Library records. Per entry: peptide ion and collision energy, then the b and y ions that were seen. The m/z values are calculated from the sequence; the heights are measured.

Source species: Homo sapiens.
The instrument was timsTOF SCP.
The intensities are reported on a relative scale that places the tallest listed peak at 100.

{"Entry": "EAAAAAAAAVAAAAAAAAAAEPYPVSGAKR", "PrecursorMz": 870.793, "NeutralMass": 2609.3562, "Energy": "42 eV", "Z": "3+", "peaks": [[201.087, 35, "b2"], [272.124, 94, "b3"], [343.161, 89, "b4"], [374.251, 33, "y3"], [414.198, 51, "b5"], [431.272, 41, "y4"], [485.235, 100, "b6"], [518.305, 43, "y5"], [556.273, 68, "b7"], [617.373, 28, "y6"], [623.333, 51, "y12^2"], [627.310, 27, "b8"], [698.347, 73, "b9"], [714.426, 24, "y7"], [765.407, 74, "y16^2"], [800.926, 75, "y17^2"], [868.452, 26, "b11"], [871.963, 50, "y19^2"], [907.481, 58, "y20^2"], [939.489, 18, "b12"], [957.016, 63, "y21^2"], [974.542, 22, "y9"], [992.534, 59, "y22^2"], [1063.571, 37, "y24^2"], [1103.584, 11, "y10"], [1174.621, 16, "y11"], [1316.696, 18, "y13"], [1529.807, 25, "y16"]]}

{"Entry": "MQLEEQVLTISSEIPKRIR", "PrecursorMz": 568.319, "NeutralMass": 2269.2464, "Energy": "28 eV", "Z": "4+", "peaks": [[260.106, 77, "b2"], [335.230, 82, "y5^2"], [373.190, 79, "b3"], [444.304, 76, "y3"], [499.809, 90, "y8^2"], [502.233, 62, "b4"], [543.325, 67, "y9^2"], [599.867, 65, "y10^2"], [650.391, 100, "y11^2"], [669.452, 42, "y5"], [911.578, 74, "y7"]]}

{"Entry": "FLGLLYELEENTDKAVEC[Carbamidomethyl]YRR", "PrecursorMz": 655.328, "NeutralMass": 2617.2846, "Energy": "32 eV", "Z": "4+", "peaks": [[261.160, 58, "b2"], [318.181, 60, "b3"], [327.661, 100, "y4^2"], [431.265, 60, "b4"], [541.282, 92, "y8^2"], [544.349, 48, "b5"], [649.320, 8, "y10^2"], [654.314, 28, "y4"], [706.341, 75, "y11^2"], [770.862, 34, "y12^2"], [833.422, 37, "b14^2"], [835.384, 81, "y13^2"], [836.455, 53, "b7"], [891.926, 95, "y14^2"], [918.475, 20, "b16^2"], [956.447, 70, "y15^2"], [1037.979, 75, "y16^2"]]}

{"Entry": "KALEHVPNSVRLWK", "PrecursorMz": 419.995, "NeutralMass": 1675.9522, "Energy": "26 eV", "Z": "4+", "peaks": [[290.166, 42, "b5^2"], [313.223, 17, "b3"], [333.192, 40, "y2"], [394.742, 41, "y6^2"], [442.266, 22, "b4"], [446.276, 24, "y3"], [451.764, 44, "y7^2"], [500.290, 100, "y8^2"], [579.325, 38, "b5"], [602.377, 14, "y4"], [618.354, 23, "y10^2"], [678.393, 15, "b6"], [682.875, 9, "y11^2"], [701.446, 19, "y5"], [775.446, 36, "b7"], [788.478, 45, "y6"], [902.521, 37, "y7"], [999.573, 15, "y8"]]}